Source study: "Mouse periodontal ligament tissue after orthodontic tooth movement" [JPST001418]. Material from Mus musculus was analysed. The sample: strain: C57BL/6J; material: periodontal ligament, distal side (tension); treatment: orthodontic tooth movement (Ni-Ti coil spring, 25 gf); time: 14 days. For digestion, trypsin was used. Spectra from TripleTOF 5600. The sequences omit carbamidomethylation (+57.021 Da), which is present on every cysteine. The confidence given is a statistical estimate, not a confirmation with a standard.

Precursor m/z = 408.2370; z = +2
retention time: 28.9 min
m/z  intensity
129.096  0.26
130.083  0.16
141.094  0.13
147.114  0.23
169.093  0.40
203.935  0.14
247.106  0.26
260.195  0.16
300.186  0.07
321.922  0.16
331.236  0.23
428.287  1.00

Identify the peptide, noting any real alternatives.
{"[Gln->pyro-Glu]-QYLPALK": "99%"}

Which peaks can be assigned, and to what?
| m/z | ion |
|---|---|
| 147.114 | y1 |
| 247.106 | a2 |
| 260.195 | y2 |
| 331.236 | y3 |
| 428.287 | y4 |

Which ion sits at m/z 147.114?
m/z 147.114: y1, the last residue (K), charge 1+.

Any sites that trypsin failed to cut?
Zero.